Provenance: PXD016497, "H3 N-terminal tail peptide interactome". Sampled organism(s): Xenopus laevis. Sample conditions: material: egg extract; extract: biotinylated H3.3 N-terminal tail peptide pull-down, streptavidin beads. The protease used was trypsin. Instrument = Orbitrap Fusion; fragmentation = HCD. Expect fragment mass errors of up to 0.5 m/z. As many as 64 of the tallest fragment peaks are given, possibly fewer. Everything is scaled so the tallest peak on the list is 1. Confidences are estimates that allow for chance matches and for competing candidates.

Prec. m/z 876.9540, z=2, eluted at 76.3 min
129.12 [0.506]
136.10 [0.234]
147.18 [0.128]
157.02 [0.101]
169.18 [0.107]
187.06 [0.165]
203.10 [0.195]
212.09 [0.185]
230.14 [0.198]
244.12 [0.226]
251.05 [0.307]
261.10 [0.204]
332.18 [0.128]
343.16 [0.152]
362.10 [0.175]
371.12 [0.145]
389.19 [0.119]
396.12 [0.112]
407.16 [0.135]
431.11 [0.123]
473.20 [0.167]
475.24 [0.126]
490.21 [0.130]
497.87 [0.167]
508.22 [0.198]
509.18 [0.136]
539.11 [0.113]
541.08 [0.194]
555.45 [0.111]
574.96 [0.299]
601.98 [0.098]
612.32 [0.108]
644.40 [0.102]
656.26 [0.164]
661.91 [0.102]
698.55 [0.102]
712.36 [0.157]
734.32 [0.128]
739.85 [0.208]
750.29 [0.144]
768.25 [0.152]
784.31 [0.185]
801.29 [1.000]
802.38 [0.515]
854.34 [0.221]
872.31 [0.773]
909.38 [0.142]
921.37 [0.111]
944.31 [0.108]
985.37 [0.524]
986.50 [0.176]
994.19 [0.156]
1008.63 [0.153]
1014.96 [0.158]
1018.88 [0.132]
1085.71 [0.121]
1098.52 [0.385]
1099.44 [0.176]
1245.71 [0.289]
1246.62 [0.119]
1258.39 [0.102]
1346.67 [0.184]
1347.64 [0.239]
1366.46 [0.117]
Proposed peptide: FMQTFLLAPEGSVANK
ID confidence: 0.99
Formula: C80H125N19O23S; Share of listed intensity explained: 55%; Cleavages seen: 10 of 15; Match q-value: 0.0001; Neutral mass: 1751.893 Da; Order taken from the database: F1-Q3, P9-S12
Labelled peaks: 147.18 -> y1 +K, 261.10 -> y2 +N, 332.18 -> y3 +A, 431.11 -> y4 +V, 801.29 -> y8, 872.31 -> y9 +A, 985.37 -> y10 +L, 1098.52 -> y11 +L, 1245.71 -> y12 +F, 1346.67 -> y13 +T, 407.16 -> b3 +FMQ, 508.22 -> b4 +T, 768.25 -> b6 +FL, 129.12 -> y1-H2O, 244.12 -> y2-NH3, 784.31 -> y8-NH3, 854.34 -> y9-H2O, 389.19 -> b3-H2O, 490.21 -> b4-H2O, 750.29 -> b6-H2O, 251.05 -> a2, 802.38 -> y8 isotope, 986.50 -> y10 isotope, 1099.44 -> y11 isotope, 1246.62 -> y12 isotope